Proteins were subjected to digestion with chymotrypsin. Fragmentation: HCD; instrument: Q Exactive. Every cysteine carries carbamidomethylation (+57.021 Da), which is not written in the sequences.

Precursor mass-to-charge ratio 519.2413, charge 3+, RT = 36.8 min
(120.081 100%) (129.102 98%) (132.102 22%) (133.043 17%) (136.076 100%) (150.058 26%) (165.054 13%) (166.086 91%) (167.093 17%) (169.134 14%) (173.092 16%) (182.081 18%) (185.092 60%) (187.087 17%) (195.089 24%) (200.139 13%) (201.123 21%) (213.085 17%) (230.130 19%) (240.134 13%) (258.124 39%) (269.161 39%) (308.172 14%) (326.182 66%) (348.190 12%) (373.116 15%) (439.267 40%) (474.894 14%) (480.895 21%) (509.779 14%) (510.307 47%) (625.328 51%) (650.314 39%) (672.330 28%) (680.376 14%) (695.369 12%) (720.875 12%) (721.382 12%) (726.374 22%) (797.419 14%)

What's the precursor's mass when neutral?
Mass (neutral) 1554.702 Da, computed as (m/z − 1.00728) × 3.

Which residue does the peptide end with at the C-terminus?
The residue is leucine or isoleucine (L/I).

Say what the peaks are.
| m/z | ion |
|---|---|
| 132.102 | y1+ |
| 269.161 | y2+ |
| 326.182 | y3+ |
| 439.267 | y4+ |
| 510.307 | y5+ |
| 625.328 | y6+ |
| 726.374 | y7+ |
| 797.419 | y8+ |
| 672.330 | y12++ |
| 480.895 | y13+++ |
| 213.085 | b2+ |
| 373.116 | b3+ |
| 308.172 | y3-H2O+ |
| 185.092 | a2+ |
| 133.043 | imm. C(cam) |

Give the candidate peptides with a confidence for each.
DPCEKEATDAIGHL
Estimated probability: 99%
Runners-up: n/a